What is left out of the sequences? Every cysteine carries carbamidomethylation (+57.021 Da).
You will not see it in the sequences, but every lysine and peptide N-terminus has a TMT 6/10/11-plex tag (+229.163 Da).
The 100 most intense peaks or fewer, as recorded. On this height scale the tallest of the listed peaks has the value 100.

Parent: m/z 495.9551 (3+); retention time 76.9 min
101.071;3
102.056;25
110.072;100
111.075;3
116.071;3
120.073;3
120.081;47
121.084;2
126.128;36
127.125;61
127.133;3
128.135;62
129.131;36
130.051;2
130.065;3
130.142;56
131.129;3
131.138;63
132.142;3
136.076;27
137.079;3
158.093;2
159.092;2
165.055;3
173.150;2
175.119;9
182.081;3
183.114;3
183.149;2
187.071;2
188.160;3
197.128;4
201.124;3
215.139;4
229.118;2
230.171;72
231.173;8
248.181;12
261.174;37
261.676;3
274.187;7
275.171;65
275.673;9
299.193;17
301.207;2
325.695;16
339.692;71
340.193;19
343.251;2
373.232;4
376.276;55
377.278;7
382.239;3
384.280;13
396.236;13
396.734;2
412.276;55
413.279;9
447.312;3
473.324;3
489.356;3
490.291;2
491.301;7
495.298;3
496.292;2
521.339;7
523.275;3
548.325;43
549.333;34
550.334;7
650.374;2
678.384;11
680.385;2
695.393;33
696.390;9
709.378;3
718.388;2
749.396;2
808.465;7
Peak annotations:
| m/z | ion |
|---|---|
| 376.276 | y1 +K |
| 491.301 | y2 +D |
| 548.325 | y3 +G |
| 695.393 | y4 +F |
| 299.193 | b1 +S(-h2o) |
| 412.276 | b2 +L |
| 275.171 | b3²⁺ +H |
| 678.384 | b4 +E |
| 339.692 | b4²⁺ |
| 396.236 | b5²⁺ +L |
| 384.280 | a2 |
| 521.339 | a3 |
| 102.056 | imm(E) |
| 110.072 | imm(H) |
| 120.081 | imm(F) |
| 230.171 | intact tag |
| 126.128 | reporter |
| 127.125 | reporter |
| 127.133 | reporter |
| 128.135 | reporter |
| 129.131 | reporter |
| 130.142 | reporter |
| 131.138 | reporter |
| 111.075 | imm(H) 13C |
| 121.084 | imm(F) 13C |
| 132.142 | reporter 13C |
| 231.173 | intact tag 13C |
| 275.673 | b3²⁺ 13C |
| 340.193 | b4²⁺ 13C |
| 377.278 | y1 13C |
| 396.734 | b5²⁺ 13C |
| 413.279 | b2 13C |
Leading candidate: S(-h2o)LHELFGDK (90%)
PTMs: dehydration on S1
Chemical formula: C63[13C]8H110N14[15N]2O18
Precursor error: +2.8 ppm
Bond coverage: 8 of 8
Protein match: Albumin (ALB, A0ABI7XGQ1)
Organism: Felis catus
Observed mass: 1484.843 Da
Residues the ladder does not order: none

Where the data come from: Organism of origin: Felis catus. The enzyme used for digestion was trypsin. MS used: Q Exactive.